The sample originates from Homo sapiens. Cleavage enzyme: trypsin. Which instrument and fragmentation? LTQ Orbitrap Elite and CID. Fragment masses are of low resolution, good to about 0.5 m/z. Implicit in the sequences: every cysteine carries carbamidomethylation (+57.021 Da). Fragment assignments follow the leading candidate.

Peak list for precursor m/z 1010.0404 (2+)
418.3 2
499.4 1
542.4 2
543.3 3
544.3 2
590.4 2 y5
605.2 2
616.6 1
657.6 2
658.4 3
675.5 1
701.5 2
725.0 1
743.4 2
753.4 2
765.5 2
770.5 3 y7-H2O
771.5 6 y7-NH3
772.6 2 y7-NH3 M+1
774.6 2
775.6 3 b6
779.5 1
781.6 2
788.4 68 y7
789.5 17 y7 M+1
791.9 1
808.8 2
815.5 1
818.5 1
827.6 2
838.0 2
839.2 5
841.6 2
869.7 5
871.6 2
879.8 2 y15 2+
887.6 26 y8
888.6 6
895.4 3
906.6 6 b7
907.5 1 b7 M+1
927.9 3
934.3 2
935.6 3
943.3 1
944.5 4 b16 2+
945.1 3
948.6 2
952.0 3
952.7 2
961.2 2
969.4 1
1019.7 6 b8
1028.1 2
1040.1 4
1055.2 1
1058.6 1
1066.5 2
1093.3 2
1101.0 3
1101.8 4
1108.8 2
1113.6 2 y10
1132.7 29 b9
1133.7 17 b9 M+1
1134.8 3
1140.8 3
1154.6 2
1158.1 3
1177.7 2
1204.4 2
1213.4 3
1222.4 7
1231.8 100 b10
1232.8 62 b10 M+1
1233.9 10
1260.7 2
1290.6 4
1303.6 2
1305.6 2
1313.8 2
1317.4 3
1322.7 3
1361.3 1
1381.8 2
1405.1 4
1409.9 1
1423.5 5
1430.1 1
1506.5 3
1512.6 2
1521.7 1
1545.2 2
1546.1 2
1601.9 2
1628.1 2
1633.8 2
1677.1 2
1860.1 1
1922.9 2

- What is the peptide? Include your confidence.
  FNRPFLMIIVPTDTQNI (very high)

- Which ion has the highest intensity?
  Identity of m/z 1231.8: b10 - the first 10 residues (FNRPFLMIIV), charge 1+.

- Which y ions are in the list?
  y5, y7, y8, y10 and y15.